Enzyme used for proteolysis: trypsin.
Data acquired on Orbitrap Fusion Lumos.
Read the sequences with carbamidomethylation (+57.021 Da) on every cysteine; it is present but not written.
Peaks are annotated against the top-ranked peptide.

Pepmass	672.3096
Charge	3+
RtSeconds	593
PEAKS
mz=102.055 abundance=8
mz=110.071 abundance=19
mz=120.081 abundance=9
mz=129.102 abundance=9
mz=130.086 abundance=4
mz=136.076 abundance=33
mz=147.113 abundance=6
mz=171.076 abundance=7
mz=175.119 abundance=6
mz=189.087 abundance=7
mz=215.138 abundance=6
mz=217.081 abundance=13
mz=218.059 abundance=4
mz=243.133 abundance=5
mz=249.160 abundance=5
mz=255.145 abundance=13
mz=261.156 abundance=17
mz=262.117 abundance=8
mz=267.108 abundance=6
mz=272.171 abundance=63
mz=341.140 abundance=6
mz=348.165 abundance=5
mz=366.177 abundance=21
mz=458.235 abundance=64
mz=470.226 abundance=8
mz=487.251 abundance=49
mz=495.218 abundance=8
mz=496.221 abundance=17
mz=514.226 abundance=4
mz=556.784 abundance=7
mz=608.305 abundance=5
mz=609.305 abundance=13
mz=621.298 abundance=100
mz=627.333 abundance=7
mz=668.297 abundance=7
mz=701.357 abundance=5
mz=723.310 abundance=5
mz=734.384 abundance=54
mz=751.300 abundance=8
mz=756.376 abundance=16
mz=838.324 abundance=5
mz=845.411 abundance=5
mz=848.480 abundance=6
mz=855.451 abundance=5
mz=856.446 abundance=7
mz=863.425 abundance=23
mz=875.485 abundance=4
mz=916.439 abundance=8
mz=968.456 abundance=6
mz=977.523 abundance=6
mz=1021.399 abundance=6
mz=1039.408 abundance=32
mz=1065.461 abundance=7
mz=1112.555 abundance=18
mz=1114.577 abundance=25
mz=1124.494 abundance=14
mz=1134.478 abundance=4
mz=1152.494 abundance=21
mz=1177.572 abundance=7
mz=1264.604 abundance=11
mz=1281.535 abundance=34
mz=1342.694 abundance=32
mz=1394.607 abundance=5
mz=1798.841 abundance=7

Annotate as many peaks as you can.
175.119 y_1 | 272.171 y_2 | 458.235 y_4 | 621.298 y_5 | 734.384 y_6 | 863.425 y_7 | 1177.572 y_11 | 1264.604 y_12 | 1798.841 y_16 | 217.081 b_2 | 751.300 b_6 | 1039.408 b_10 | 1152.494 b_11 | 1281.535 b_12 | 1394.607 b_13 | 255.145 y_2-NH3 | 845.411 y_7-H2O | 1021.399 b_10-H2O | 1134.478 b_11-H2O | 189.087 a_2 | 723.310 a_6 | 1124.494 a_11 | 215.138 internal-LE-CO | 243.133 internal-LE | 102.055 imm E | 110.071 imm H | 120.081 imm F | 136.076 imm Y

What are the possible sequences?
TDSFYHSSGGLELYGEPR
How sure: 0.99

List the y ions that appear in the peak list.
y1, y2, y4, y5, y6, y7, y11, y12 and y16.

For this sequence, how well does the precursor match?
Calc. m/z 672.3096, error +0.1 ppm.